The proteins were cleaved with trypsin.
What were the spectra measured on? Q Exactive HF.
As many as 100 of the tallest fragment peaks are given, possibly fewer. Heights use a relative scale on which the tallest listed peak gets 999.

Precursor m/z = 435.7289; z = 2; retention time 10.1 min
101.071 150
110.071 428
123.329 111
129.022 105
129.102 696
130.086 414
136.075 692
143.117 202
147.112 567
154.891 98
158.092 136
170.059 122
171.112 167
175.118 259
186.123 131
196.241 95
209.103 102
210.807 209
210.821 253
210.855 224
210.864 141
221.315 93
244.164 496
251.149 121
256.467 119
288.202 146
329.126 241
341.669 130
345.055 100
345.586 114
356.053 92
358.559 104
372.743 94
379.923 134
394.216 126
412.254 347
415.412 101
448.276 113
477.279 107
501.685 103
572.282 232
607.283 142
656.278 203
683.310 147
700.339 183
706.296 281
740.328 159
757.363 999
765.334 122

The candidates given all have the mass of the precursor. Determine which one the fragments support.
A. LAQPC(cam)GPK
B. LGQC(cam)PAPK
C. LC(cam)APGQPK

Candidate B. For the b and y ions, the match counts are 3 for A, 7 for B and 3 for C.

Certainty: 0.99
Interpreted peaks: immonium Q (101.07); y1-H2O (129.10); y1-NH3 (130.09); a2 (143.12); y1 (147.11); b2 (171.11); y2 (244.16); C(cam)PA internal (329.13); y4 (412.25); y5 (572.28); y6-NH3 (683.31); y6 (700.34); y7 (757.36)